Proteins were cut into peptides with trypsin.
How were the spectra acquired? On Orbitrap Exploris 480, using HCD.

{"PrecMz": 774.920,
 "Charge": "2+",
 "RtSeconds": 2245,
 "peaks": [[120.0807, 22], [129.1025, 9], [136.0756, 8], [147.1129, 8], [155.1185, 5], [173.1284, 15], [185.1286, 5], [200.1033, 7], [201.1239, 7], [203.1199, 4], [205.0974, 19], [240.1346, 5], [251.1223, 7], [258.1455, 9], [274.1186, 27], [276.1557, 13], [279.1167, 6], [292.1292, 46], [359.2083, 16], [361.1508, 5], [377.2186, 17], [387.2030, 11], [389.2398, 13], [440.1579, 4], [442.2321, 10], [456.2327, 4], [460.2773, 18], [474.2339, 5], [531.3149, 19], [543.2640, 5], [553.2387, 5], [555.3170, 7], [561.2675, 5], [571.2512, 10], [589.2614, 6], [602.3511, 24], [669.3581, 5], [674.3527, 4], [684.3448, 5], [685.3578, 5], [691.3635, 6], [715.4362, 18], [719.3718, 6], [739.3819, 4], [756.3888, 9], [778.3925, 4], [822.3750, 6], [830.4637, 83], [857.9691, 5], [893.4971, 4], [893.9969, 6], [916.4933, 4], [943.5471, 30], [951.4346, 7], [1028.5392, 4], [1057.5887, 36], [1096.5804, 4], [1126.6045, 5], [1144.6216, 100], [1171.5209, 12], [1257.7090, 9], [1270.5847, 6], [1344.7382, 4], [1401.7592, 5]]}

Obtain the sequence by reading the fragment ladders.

The 2+ precursor at m/z 774.920 corresponds to a neutral mass of 1547.825 Da.

y series, read from the C-terminus, beginning at water plus a proton (19.018):
y1 147.1129: +128.0951 = K
y2 276.1557: +129.0428 = E
y3 389.2398: +113.0841 = L/I
y4 460.2773: +71.0375 = A
y5 531.3149: +71.0376 = A
y6 602.3511: +71.0362 = A
y7 715.4362: +113.0851 = L/I
y8 830.4637: +115.0275 = D
y9 943.5471: +113.0834 = L/I
y10 1057.5887: +114.0416 = N
y11 1144.6216: +87.0329 = S
y12 1257.7090: +113.0874 = L/I
y13 1344.7382: +87.0292 = S
y14 1401.7592: +57.0210 = G
Gap from the last y ion to MH+: 147.07 = F

b series, N-terminal end first, starting from the mass of a proton (1.007):
b2 205.0974: +204.0901 = a gap consistent with F + G
b3 292.1292: +87.0318 = S
b? 719.3718: +427.2426 = a gap that this step does not resolve

The peptide assignment is FGSISNIDLAAAIEK, for which the calculated mass is 1547.820 Da. The mass differences alone cannot distinguish L from I.

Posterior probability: 0.99
Ions assigned: {"147.1129": "y1", "276.1557": "y2", "389.2398": "y3", "460.2773": "y4", "531.3149": "y5", "602.3511": "y6", "715.4362": "y7", "830.4637": "y8", "943.5471": "y9", "1057.5887": "y10", "1144.6216": "y11", "1257.7090": "y12", "1344.7382": "y13", "1401.7592": "y14", "205.0974": "b2", "292.1292": "b3", "719.3718": "b7", "129.1025": "y1-H2O", "258.1455": "y2-H2O", "1126.6045": "y11-H2O", "274.1186": "b3-H2O", "387.2030": "b4-H2O", "474.2339": "b5-H2O", "589.2614": "b6-NH3", "173.1284": "int(SI-CO)", "185.1286": "int(LA)", "201.1239": "int(SI)", "120.0807": "F immonium"}